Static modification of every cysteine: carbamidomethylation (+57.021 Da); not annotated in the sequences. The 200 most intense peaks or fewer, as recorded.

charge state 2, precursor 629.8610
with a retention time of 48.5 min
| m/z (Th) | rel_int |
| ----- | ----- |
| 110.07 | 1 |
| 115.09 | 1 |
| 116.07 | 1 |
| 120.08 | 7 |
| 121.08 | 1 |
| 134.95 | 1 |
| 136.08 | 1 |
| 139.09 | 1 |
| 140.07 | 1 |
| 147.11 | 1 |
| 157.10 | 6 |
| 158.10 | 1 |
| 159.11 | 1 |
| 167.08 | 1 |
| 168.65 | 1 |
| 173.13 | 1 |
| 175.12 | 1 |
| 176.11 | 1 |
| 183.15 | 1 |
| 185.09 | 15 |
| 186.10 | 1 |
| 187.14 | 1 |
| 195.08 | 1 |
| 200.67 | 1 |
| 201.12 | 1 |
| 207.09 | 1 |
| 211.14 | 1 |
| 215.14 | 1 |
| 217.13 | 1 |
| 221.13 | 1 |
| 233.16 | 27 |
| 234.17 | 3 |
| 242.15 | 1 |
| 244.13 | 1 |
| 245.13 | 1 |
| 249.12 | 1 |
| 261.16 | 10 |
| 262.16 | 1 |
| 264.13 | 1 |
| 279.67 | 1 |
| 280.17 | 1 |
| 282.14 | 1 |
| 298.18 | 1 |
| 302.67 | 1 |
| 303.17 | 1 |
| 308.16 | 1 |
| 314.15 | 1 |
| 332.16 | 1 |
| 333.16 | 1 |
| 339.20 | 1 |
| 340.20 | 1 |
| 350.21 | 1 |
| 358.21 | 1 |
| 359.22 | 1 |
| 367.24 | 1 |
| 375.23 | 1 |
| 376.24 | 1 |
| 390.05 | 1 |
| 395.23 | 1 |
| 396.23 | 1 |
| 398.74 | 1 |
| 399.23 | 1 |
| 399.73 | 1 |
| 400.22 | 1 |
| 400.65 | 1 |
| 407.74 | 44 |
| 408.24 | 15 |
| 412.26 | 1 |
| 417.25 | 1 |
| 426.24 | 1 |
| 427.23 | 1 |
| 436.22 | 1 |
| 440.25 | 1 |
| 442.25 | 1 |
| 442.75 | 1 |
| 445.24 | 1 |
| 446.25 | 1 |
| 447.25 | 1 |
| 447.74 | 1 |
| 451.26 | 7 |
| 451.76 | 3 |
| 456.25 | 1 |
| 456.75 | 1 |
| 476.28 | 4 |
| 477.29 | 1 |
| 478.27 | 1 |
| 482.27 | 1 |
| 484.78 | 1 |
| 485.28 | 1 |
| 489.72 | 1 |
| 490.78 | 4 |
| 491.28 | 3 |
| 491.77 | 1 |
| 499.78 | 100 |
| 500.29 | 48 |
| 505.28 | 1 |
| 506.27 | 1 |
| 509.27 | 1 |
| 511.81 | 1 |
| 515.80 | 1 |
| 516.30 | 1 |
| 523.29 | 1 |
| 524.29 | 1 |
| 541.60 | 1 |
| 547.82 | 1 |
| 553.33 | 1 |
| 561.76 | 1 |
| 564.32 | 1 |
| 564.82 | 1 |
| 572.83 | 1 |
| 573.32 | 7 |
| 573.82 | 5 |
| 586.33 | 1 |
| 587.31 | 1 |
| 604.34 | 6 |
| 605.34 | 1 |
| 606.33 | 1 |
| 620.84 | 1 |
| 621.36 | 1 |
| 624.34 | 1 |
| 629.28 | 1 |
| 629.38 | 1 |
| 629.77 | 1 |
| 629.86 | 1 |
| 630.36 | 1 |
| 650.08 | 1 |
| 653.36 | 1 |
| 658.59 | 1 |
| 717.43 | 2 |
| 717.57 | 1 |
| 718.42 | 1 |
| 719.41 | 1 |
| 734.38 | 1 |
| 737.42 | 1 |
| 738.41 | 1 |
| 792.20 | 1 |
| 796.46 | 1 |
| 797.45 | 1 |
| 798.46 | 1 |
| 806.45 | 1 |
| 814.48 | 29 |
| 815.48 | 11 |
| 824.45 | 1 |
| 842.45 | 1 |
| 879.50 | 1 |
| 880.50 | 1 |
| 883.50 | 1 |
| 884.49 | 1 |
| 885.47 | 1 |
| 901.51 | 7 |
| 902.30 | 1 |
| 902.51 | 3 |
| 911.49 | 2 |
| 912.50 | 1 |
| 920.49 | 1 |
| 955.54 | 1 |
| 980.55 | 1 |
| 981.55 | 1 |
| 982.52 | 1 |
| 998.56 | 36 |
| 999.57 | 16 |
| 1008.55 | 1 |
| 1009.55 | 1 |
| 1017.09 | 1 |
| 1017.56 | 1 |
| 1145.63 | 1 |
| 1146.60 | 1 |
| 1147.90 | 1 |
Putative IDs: {"LFPSPLQTLSR": 0.99}
Modified residues: none
Theoretical neutral mass: 1257.7081 Da
Precursor mass error: -0.5 ppm
Ion assignments: y1 = 175.12, y3 = 375.23, y4 = 476.28, y5 = 604.34, y5++ = 302.67, y6 = 717.43, y7 = 814.48, y7++ = 407.74, y8 = 901.51, y8++ = 451.26, y9 = 998.56, y9++ = 499.78, y10 = 1145.63, y10++ = 573.32, b2 = 261.16, b3 = 358.21, b4 = 445.24, b8 = 884.49, y5-H2O = 586.33, y5-NH3 = 587.31, y6-H2O++ = 350.21, y7-H2O++ = 398.74, y7-NH3++ = 399.23, y8-H2O = 883.50, y8-H2O++ = 442.25, y9-H2O++ = 490.78, y10-H2O++ = 564.32, b4-H2O = 427.23, b9-NH3 = 980.55, a2 = 233.16, prec++ = 629.86, internal PS-CO = 157.10, internal PS-H2O = 167.08, internal LS-CO = 173.13, internal PL-CO = 183.15, internal PS = 185.09, internal TL-CO = 187.14, internal LS = 201.12, internal PL = 211.14, internal TL = 215.14, internal FP-CO = 217.13, internal LQ = 242.15, internal FP = 245.13, internal PSP-H2O = 264.13, internal SPL-H2O = 280.17, internal PSP = 282.14, internal SPL = 298.18, internal FPS-H2O = 314.15, internal FPS = 332.16, internal PLQ = 339.20, internal PSPL = 395.23, internal SPLQ = 426.24, internal PLQT = 440.25, internal PSPLQ = 523.29, internal PSPLQT = 624.34, immonium F = 120.08, immonium F M+1 = 121.08, internal PS-CO M+1 = 158.10, internal PS M+1 = 186.10, a2 M+1 = 234.17, internal FPS M+1 = 333.16, internal PLQ M+1 = 340.20, b3 M+1 = 359.22, y3 M+1 = 376.24, internal PSPL M+1 = 396.23, y7-NH3++ M+1 = 399.73, y7++ M+1 = 408.24, y8-H2O++ M+1 = 442.75, b4 M+1 = 446.25, b4 M+2 = 447.25, y8++ M+1 = 451.76, y4 M+1 = 477.29, y9-H2O++ M+1 = 491.28, y9++ M+1 = 500.29, internal PSPLQ M+1 = 524.29, y10-H2O++ M+1 = 564.82, y10++ M+1 = 573.82, y5 M+1 = 605.34, y6 M+1 = 718.42, y7 M+1 = 815.48, y8 M+1 = 902.51, b9-NH3 M+1 = 981.55, y9 M+1 = 999.57

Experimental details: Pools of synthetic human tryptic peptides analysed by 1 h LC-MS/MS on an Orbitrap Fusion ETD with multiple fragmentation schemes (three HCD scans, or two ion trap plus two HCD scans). Experimental condition: run type: standard. Fragmentation method: HCD. Source: synthetic peptides.